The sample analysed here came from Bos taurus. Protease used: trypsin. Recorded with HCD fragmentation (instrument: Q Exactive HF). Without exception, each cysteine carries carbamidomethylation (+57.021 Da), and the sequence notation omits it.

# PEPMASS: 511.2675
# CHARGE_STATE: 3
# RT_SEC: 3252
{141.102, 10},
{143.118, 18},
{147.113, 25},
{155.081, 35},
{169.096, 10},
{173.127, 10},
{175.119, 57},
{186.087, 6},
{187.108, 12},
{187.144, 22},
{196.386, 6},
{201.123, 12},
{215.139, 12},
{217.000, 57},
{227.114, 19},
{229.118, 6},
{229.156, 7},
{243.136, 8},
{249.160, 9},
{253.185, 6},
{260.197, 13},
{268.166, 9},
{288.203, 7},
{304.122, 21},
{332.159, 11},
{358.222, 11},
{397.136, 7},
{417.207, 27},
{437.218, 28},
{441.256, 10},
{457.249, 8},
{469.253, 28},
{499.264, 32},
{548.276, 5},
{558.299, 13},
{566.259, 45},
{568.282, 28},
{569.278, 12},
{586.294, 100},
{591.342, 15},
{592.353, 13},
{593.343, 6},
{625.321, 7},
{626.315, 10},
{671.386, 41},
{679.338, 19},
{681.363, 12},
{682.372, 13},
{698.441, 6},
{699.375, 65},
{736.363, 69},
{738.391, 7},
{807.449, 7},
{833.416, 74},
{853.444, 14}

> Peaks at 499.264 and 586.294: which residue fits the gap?
Subtraction gives 87.030, which matches the residue mass of serine (S) (87.032).

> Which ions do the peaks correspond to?
y1 +R (175.119); y3 +FD (437.218); y4 +E (566.259); y5 +L (679.338); y6 +G (736.363); y7 +P (833.416); y7^2 (417.207); b4 (499.264); b5 +S (586.294); b6 +I (699.375); b8 +PG (853.444); b5-H2O (568.282); b5-NH3 (569.278); b6-H2O (681.363); a5 (558.299); a6 (671.386); internal PG (155.081); internal SI-CO (173.127); internal SI (201.123); internal LE-CO (215.139); internal LE (243.136); internal IPG (268.166)

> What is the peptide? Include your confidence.
QRVDSIPGLEFDR
Certainty: 0.99

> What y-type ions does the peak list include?
y1, y3, y4, y5, y6 and y7.

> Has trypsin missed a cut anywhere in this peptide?
1 skipped, after R2.

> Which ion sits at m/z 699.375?
The peak at m/z 699.375 is assigned to b6, which represents the first 6 residues (QRVDSI), charge 1+.

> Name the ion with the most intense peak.
You are looking at b5 at m/z 586.294, which corresponds to the first 5 residues (QRVDS), charge 1+.